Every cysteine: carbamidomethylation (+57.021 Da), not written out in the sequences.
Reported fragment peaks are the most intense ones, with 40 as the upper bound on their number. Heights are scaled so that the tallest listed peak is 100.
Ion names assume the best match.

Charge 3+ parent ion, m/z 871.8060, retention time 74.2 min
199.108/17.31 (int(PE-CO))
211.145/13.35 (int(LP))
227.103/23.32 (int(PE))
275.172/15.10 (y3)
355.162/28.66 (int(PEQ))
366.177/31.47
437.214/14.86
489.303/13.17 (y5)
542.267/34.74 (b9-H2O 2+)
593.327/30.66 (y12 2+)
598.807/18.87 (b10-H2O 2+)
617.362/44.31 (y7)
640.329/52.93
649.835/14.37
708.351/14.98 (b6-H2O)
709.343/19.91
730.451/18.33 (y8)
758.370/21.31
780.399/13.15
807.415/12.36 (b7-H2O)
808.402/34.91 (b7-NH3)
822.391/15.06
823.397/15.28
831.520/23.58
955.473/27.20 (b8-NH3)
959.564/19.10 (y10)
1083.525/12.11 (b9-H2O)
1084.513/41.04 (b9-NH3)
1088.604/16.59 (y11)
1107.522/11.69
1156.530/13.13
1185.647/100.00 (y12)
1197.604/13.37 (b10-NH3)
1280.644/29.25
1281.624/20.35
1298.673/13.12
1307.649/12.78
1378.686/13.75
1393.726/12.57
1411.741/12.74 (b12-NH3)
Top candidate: QPYLSHVFELTLPEQTLGATIGAK (90%)
Monoisotopic mass: 2612.3850 Da
Precursor mass error: +4.3 ppm
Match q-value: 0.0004
Order not shown by the fragments: Q1-L12, Q15-T16, G18-A19, T20-I21, G22-K24

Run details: For digestion, trypsin was used. MS2 fragmentation method: HCD.